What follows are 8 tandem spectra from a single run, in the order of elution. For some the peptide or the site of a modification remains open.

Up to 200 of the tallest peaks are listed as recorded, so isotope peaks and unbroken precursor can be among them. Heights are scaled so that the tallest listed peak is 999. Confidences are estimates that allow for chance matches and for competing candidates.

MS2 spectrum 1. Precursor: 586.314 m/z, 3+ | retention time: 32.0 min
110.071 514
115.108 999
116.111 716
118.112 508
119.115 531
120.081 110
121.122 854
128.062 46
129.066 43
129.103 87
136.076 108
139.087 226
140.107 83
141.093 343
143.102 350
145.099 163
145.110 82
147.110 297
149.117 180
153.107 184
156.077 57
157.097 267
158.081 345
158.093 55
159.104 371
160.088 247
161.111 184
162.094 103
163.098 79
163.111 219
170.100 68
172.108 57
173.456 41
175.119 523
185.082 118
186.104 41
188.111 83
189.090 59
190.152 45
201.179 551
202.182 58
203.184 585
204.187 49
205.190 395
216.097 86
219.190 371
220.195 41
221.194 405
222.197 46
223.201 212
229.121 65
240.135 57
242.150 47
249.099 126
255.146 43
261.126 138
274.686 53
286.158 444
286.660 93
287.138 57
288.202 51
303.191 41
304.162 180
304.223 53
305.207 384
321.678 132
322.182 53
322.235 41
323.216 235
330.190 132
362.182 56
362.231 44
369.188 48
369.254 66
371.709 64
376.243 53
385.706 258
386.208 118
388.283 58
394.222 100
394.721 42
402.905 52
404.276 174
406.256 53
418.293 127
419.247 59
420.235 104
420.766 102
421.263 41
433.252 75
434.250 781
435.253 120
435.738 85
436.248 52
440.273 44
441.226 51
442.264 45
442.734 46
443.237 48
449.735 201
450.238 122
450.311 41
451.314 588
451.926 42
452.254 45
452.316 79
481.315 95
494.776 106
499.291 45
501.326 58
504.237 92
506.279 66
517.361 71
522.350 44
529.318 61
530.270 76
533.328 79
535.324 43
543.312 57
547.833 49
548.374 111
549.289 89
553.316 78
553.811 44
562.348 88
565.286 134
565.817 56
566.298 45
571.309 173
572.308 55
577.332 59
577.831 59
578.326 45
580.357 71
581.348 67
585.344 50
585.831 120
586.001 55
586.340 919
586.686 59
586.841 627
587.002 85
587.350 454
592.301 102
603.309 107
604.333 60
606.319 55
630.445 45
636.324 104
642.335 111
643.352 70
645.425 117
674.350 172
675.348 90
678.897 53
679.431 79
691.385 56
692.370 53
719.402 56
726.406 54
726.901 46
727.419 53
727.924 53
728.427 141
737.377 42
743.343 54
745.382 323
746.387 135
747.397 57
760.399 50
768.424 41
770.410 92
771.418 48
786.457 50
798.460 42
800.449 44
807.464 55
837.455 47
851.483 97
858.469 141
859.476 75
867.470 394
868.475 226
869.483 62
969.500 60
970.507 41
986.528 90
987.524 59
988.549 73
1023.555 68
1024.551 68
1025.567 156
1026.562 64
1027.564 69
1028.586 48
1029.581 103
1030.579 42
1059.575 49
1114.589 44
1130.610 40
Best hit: (itraq8)-EHAQQLAAVAEER selected as M+1
Estimated probability: 99%
Close rivals: nothing close
PTMs: an iTRAQ 8-plex tag on the N-terminus; Bond coverage: 11 of 12
Interpreted peaks:
175.12 y1
304.16 y2
504.24 y4
603.31 y5
674.35 y6
745.38 y7
858.47 y8
986.53 y9
1114.59 y10
434.25 b1
571.31 b2
286.16 b2^2
321.68 b3^2
770.41 b4
385.71 b4^2
449.74 b5^2
506.28 b6^2
158.09 y1-17
287.14 y2-17
969.50 y9-17
549.29 y10-17^2
441.23 b5-17^2
406.26 a1
543.31 a2
242.15 internal AAV
110.07 Imm-H
115.11 reporter ion
116.11 reporter ion
118.11 reporter ion
119.12 reporter ion
121.12 reporter ion
286.66 b2^2 isotope
322.18 b3^2 isotope
386.21 b4^2 isotope
435.25 b1 isotope
450.24 b5^2 isotope
572.31 b2 isotope
675.35 y6 isotope
746.39 y7 isotope
771.42 b4 isotope
859.48 y8 isotope
970.51 y9-17 isotope
987.52 y9 isotope

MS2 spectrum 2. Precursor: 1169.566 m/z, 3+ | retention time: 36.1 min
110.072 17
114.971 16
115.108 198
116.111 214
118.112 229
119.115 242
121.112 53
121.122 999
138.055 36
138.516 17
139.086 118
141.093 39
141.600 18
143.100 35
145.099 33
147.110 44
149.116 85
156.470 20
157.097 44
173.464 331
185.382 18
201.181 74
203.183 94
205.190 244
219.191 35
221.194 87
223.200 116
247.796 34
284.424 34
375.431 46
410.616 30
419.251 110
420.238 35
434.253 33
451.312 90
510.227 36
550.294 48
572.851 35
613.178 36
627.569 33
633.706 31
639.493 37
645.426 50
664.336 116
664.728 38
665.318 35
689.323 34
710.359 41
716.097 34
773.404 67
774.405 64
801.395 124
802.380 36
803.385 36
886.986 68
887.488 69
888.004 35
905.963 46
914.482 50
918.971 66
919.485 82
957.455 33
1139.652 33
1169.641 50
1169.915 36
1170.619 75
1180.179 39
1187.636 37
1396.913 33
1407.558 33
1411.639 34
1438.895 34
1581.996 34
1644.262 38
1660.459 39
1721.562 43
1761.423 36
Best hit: (itraq8)-NMNHIQSDNEYK(itraq8)QDYNEC(cam)YK(itraq8) selected as M+1
Estimated probability: 75%
Close rivals: none of these - 25%
Interpreted peaks:
451.31 y1
419.25 b1
550.29 b2
664.34 b3
801.40 b4
914.48 b5
773.40 a4
110.07 Imm-H
115.11 reporter ion
116.11 reporter ion
118.11 reporter ion
119.12 reporter ion
121.11 reporter ion
121.12 reporter ion
774.41 a4 isotope

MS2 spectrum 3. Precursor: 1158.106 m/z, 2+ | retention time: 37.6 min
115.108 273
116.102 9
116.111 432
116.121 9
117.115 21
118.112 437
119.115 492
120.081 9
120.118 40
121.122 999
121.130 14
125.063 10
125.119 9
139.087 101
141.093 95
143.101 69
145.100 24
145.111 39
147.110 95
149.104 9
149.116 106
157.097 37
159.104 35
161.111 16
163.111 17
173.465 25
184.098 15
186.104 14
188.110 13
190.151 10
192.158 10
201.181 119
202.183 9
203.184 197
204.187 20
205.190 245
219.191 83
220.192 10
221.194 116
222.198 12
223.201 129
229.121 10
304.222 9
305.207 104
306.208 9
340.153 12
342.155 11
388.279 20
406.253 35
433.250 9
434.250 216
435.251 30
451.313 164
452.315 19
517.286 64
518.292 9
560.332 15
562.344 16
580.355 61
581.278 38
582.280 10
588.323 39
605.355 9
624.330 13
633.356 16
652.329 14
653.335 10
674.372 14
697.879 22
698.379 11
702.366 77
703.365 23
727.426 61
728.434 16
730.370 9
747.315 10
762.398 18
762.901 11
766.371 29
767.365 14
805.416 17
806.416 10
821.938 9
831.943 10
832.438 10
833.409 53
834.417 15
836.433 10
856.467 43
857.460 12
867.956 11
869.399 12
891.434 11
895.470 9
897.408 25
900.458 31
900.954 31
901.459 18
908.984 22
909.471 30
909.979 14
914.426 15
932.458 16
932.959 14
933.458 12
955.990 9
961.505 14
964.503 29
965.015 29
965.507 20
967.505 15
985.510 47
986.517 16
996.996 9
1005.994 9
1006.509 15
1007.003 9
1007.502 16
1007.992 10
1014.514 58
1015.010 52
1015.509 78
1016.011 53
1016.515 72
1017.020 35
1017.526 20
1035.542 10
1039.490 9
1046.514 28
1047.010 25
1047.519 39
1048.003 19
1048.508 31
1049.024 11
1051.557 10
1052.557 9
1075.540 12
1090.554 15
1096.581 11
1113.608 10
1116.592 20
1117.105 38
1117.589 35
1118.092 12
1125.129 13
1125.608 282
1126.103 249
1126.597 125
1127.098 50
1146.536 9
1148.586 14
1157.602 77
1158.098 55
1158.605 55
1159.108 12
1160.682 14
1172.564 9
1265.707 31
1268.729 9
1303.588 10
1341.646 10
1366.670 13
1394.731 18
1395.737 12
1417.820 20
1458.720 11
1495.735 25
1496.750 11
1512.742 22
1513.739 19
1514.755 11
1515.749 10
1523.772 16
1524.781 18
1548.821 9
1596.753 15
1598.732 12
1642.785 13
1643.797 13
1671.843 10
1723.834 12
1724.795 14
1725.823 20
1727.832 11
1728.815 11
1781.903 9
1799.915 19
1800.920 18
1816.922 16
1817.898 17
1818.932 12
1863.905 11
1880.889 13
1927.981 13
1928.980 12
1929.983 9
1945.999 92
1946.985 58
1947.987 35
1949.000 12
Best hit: (itraq8)-EM(ox)ANMK(itraq8)EEFEK(itraq8) selected as M+1
Estimated probability: 99%
Close rivals: nothing close
PTMs: an iTRAQ 8-plex tag on the N-terminus, oxidation on M2, an iTRAQ 8-plex tag on K6 and an iTRAQ 8-plex tag on K11; Bond coverage: 10 of 10
Interpreted peaks:
451.31 y1
580.36 y2
727.43 y3
856.47 y4
985.51 y5
1417.82 y6
1548.82 y7
831.94 y8^2
434.25 b1
581.28 b2
652.33 b3
766.37 b4
897.41 b5
1458.72 b7
1863.91 b10
932.46 b10^2
562.34 y2-18
967.51 y5-18
702.37 b4-64
833.41 b5-64
1265.71 b6-64
406.25 a1
624.33 a3
1125.61 precursor-64^2
1148.59 precursor-18^2
1157.60 precursor^2
115.11 reporter ion
116.10 reporter ion
116.11 reporter ion
116.12 reporter ion
117.12 reporter ion
118.11 reporter ion
119.12 reporter ion
120.12 reporter ion
121.12 reporter ion
435.25 b1 isotope
452.32 y1 isotope
582.28 b2 isotope
653.34 b3 isotope
703.37 b4-64 isotope
728.43 y3 isotope
832.44 y8^2 isotope
834.42 b5-64 isotope
932.96 b10^2 isotope
933.46 b10^2 2nd isotope
986.52 y5 isotope
1126.10 precursor-64^2 isotope
1126.60 precursor-64^2 2nd isotope
1127.10 precursor-64^2 3rd isotope
1158.10 precursor^2 isotope
1158.61 precursor^2 2nd isotope
1159.11 precursor^2 3rd isotope

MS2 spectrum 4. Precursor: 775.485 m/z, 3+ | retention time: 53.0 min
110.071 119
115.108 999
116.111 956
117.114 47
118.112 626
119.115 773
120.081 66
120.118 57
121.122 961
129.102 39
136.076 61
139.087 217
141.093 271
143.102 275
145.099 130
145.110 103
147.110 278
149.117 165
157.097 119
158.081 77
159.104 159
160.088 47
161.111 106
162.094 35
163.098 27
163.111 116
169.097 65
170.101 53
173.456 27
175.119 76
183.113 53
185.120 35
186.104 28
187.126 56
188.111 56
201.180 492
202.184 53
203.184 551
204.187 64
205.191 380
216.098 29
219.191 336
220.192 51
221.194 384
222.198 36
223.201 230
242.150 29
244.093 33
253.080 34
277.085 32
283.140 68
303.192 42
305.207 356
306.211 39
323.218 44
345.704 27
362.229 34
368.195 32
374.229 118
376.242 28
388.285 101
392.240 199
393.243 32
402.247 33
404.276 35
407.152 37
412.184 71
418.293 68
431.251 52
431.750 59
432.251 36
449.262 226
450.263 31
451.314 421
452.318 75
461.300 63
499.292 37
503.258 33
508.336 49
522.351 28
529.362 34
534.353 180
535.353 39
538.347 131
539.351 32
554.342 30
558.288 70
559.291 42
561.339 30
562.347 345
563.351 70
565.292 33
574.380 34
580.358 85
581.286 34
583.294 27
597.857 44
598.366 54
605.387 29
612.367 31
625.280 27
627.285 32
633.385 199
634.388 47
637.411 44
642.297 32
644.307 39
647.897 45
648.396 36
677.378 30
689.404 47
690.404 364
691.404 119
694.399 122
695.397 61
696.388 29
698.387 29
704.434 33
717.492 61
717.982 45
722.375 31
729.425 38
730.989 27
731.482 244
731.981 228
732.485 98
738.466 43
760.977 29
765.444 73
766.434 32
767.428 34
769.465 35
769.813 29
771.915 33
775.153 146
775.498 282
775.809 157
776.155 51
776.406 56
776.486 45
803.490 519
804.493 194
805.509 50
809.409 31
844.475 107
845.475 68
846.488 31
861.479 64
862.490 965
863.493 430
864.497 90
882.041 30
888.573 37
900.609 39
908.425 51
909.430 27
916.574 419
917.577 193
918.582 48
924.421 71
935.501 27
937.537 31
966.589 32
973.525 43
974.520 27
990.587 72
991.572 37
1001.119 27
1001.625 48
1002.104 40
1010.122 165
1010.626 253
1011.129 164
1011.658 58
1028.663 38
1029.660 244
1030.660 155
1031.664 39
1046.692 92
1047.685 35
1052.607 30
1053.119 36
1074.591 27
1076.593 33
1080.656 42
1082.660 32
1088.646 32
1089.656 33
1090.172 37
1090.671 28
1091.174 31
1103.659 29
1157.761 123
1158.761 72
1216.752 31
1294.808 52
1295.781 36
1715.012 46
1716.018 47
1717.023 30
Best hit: (itraq8)-SGIAGLLLK(itraq8)PANEK(itraq8) selected as M+1
Estimated probability: 99%
Close rivals: nothing close
PTMs: an iTRAQ 8-plex tag on the N-terminus, an iTRAQ 8-plex tag on K9 and an iTRAQ 8-plex tag on K14; Bond coverage: 13 of 13
Interpreted peaks:
451.31 y1
580.36 y2
694.40 y3
765.44 y4
862.49 y5
431.75 y5^2
647.90 y6^2
704.43 y7^2
760.98 y8^2
392.24 b1
449.26 b2
562.35 b3
633.39 b4
690.40 b5
803.49 b6
916.57 b7
1029.66 b8
731.48 b9^2
677.38 y3-17
844.48 y5-18
431.25 b2-18
1011.66 b8-18
534.35 a3
605.39 a4
775.50 a6
888.57 a7
769.47 precursor-17^3
775.15 precursor^3
242.15 internal GIA
283.14 internal PAN
412.18 internal PANE
115.11 reporter ion
116.11 reporter ion
117.11 reporter ion
118.11 reporter ion
119.12 reporter ion
120.12 reporter ion
121.12 reporter ion
393.24 b1 isotope
432.25 y5^2 isotope
450.26 b2 isotope
452.32 y1 isotope
535.35 a3 isotope
563.35 b3 isotope
634.39 b4 isotope
648.40 y6^2 isotope
691.40 b5 isotope
695.40 y3 isotope
731.98 b9^2 isotope
732.49 b9^2 2nd isotope
804.49 b6 isotope
845.48 y5-18 isotope
863.49 y5 isotope
864.50 y5 2nd isotope
917.58 b7 isotope
918.58 b7 2nd isotope
1030.66 b8 isotope
1031.66 b8 2nd isotope

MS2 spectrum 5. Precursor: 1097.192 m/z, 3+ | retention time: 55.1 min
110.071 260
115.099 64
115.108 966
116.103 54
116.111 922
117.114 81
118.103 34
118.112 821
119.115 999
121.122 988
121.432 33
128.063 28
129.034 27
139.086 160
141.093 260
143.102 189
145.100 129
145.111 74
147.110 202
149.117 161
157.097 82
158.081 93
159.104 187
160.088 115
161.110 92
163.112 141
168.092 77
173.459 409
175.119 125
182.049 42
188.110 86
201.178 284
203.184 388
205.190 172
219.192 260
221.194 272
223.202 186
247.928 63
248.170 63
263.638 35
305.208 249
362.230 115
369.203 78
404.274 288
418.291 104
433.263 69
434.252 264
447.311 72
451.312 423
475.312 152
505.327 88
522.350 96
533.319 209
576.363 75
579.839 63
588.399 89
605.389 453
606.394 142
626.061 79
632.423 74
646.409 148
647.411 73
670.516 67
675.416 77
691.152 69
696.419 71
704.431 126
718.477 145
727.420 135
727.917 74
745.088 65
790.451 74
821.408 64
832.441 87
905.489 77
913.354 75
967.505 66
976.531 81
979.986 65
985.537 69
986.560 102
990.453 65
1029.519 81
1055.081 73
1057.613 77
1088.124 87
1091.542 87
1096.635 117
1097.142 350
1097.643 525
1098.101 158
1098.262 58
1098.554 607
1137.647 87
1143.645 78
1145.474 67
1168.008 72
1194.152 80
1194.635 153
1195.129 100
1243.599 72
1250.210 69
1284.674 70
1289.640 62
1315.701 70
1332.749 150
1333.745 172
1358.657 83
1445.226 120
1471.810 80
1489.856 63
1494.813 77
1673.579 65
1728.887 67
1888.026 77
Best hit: (itraq8)-EVINSEDGSDC(cam)GGTDVEFAHM(ox)LPGK(itraq8) selected as M+1
Estimated probability: 85%
Close rivals: none of these - 15%
PTMs: an iTRAQ 8-plex tag on the N-terminus, carbamidomethylation on C11, oxidation on M21 and an iTRAQ 8-plex tag on K25; Bond coverage: 9 of 24
Interpreted peaks:
451.31 y1
605.39 y3
718.48 y4
433.26 y5^2
434.25 b1
533.32 b2
646.41 b3
976.53 b6
1091.54 b7
985.54 y6-17
505.33 a2
110.07 Imm-H
305.21 cleaved tag
115.11 reporter ion
116.10 reporter ion
116.11 reporter ion
117.11 reporter ion
118.10 reporter ion
118.11 reporter ion
119.12 reporter ion
121.12 reporter ion
606.39 y3 isotope
647.41 b3 isotope

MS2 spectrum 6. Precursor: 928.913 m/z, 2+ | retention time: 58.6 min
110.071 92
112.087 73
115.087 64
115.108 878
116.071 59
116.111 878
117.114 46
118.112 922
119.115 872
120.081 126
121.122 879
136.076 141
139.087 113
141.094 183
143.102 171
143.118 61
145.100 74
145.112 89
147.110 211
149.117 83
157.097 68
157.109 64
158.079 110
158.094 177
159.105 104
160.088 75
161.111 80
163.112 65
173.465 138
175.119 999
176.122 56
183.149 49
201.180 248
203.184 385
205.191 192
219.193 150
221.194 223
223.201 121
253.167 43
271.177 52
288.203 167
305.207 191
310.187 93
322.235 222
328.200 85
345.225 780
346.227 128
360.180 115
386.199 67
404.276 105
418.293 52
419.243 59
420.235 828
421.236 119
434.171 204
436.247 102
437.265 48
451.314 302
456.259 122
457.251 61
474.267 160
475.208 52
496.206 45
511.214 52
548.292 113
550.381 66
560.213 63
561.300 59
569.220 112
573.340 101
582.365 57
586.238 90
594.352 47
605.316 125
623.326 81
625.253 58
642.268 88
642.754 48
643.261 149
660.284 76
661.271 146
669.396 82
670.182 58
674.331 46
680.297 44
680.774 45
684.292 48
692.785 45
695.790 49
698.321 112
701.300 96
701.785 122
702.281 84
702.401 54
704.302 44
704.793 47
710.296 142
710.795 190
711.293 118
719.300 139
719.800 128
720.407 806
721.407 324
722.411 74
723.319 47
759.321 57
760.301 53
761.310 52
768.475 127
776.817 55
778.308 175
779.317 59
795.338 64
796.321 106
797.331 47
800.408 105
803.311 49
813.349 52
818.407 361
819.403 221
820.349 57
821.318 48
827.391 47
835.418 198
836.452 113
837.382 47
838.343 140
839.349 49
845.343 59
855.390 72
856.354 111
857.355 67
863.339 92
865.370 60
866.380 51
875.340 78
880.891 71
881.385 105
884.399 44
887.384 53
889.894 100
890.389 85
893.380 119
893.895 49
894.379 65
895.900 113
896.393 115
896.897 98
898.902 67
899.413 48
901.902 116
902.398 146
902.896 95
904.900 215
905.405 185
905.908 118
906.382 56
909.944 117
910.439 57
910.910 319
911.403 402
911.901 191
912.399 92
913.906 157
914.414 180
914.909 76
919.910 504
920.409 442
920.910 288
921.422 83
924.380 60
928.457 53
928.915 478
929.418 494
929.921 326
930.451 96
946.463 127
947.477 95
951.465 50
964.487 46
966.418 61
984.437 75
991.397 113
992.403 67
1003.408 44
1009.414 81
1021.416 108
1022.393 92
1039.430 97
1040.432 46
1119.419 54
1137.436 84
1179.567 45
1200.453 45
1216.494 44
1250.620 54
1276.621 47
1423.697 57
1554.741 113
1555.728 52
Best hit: (itraq8)-DQGSYEDFVEGLR with a calcium ion in place of two protons (+37.947 Da) (unlocalised)
Estimated probability: 90%
Close rivals: nothing close
Interpreted peaks:
175.12 y1
288.20 y2
345.23 y3
474.27 y4
573.34 y5
720.41 y6
835.42 y7
719.30 y12^2
420.24 b1
548.29 b2
605.32 b3
1022.39 b6
1137.44 b7
157.11 y1-18
158.09 y1-17
271.18 y2-17
328.20 y3-17
456.26 y4-18
702.40 y6-18
818.41 y7-17
710.30 y12-18^2
710.80 y12-17^2
674.33 b4-18
1119.42 b7-18
919.91 precursor-18^2
928.92 precursor^2
112.09 Imm-R-17
136.08 Imm-Y
115.11 reporter ion
116.11 reporter ion
117.11 reporter ion
118.11 reporter ion
119.12 reporter ion
121.12 reporter ion
176.12 y1 isotope
346.23 y3 isotope
421.24 b1 isotope
711.29 y12-17^2 isotope
719.80 y12^2 isotope
721.41 y6 isotope
722.41 y6 2nd isotope
819.40 y7-17 isotope
920.41 precursor-18^2 isotope
920.91 precursor-18^2 2nd isotope
929.42 precursor^2 isotope
929.92 precursor^2 2nd isotope

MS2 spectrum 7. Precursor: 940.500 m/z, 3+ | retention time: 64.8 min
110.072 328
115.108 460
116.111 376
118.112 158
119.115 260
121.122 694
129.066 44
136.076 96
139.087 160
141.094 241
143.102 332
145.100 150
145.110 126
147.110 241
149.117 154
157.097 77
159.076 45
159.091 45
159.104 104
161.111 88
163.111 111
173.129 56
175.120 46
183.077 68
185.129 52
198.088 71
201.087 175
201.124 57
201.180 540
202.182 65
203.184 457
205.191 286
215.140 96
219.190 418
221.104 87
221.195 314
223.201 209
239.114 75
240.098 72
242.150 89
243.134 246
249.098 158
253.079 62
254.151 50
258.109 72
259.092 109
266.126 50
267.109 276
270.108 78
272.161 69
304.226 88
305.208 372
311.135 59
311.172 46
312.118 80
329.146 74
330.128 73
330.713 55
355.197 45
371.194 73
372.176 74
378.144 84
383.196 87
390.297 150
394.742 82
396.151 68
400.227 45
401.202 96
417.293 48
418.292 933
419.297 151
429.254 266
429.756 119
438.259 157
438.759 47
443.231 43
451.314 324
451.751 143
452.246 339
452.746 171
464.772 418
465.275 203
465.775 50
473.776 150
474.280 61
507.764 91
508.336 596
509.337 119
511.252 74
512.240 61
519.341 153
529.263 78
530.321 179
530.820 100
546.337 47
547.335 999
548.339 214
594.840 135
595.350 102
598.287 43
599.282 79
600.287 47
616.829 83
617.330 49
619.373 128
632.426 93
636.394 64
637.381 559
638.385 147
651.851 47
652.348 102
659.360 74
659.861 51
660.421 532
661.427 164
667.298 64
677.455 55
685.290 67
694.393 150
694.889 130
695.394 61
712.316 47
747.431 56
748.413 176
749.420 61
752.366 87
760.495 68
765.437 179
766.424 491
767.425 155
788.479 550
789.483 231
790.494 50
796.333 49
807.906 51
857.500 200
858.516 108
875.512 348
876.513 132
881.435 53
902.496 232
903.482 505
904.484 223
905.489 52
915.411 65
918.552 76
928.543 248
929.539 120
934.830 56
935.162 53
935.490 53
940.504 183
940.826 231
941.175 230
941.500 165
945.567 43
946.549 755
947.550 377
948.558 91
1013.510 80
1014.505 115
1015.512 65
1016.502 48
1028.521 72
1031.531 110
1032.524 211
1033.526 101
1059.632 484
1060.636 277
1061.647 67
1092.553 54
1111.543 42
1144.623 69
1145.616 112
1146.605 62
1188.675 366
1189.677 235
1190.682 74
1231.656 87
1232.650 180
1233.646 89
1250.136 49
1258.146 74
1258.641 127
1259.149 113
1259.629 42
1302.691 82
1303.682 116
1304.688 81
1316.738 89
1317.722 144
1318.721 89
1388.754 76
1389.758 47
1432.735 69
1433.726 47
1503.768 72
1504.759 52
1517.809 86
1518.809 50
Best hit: (itraq8)-FGVQVDRVDQS(-h2o)AVGFEYQGK(itraq8)
Estimated probability: 25%
Close rivals: (itraq8)-FGVQVDRVD(-h2o)QSAVGFEYQGK(itraq8) - 5%; (itraq8)-FGVQVD(-h2o)RVDQSAVGFEYQGK(itraq8) - 5%; none of these - 65%
The site of the modification is ambiguous.
Interpreted peaks (top candidate):
451.31 y1
508.34 y2
636.39 y3
1231.66 y8
1302.69 y9
651.85 y9^2
807.91 y12^2
1092.55 b17^2
619.37 y3-17
1303.68 b9-17
652.35 b9-17^2
136.08 Imm-Y
115.11 reporter ion
116.11 reporter ion
118.11 reporter ion
119.12 reporter ion
121.12 reporter ion
509.34 y2 isotope
1304.69 b9-17 isotope

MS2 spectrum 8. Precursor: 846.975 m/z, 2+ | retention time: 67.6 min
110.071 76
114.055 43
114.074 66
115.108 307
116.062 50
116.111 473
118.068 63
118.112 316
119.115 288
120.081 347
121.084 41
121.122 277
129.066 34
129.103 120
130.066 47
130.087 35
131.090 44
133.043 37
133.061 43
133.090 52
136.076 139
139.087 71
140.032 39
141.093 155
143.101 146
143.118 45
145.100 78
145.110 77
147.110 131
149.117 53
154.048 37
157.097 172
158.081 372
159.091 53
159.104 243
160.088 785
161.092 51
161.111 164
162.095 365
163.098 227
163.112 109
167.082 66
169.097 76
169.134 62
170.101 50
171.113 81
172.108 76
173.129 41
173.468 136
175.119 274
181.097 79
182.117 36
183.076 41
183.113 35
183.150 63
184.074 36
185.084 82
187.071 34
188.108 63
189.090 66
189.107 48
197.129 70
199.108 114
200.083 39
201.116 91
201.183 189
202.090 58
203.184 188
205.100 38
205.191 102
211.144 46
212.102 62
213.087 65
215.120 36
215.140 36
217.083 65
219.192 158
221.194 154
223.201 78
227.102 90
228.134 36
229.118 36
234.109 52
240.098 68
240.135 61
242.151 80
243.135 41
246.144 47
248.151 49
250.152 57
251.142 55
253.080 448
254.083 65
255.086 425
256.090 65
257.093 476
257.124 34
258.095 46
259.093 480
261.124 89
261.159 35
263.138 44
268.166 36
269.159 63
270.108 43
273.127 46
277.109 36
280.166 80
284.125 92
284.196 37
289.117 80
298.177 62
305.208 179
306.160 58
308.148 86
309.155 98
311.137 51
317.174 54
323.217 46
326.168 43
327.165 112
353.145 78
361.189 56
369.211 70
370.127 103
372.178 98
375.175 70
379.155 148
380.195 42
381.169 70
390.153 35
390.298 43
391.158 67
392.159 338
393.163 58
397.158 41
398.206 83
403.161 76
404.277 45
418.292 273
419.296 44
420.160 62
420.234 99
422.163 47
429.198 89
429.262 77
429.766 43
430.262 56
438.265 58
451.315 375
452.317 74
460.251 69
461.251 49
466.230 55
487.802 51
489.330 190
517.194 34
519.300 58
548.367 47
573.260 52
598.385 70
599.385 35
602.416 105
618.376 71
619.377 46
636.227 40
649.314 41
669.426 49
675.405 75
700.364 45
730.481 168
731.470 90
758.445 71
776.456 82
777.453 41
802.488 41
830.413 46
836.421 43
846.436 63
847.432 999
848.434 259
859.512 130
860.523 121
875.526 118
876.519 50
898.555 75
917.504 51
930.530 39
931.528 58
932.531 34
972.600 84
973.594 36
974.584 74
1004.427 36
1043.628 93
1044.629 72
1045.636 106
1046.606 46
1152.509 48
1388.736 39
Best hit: (itraq8)-LAWTVVASEVVTN
Estimated probability: 65%
Close rivals: none of these - 35%
Interpreted peaks:
133.06 y1
234.11 y2
917.50 y9
418.29 b1
489.33 b2
675.41 b3
776.46 b4
875.53 b5
974.58 b6
1045.64 b7
217.08 y2-17
758.45 b4-18
390.30 a1
159.09 Imm-W
305.21 cleaved tag
115.11 reporter ion
116.11 reporter ion
118.11 reporter ion
119.12 reporter ion
121.12 reporter ion
419.30 b1 isotope
777.45 b4 isotope

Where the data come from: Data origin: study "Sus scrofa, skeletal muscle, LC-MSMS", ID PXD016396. This sample is of Sus scrofa domesticus origin. Weaned piglets were fed a control diet (1.31% lysine), a lysine-deficient diet (0.83%), or a lysine-deficient diet followed by rescue with the control level, to test whether satellite cells and the mTORC1 pathway mediate lysine-driven muscle growth. Longissimus dorsi muscle from day 28 was analysed by 8-plex iTRAQ proteomics, with the three diet groups multiplexed in each run. The sample: run type: fraction series; strain: Duroc x Landrace x Large White crossbred; material: longissimus dorsi skeletal muscle; multiplexed diets: control (1.31% lysine), lysine deficiency (0.83% lysine), lysine rescue, pooled reference; fraction: 8. The sample was digested using trypsin. Spectra were acquired by HCD fragmentation; the instrument was Orbitrap Fusion.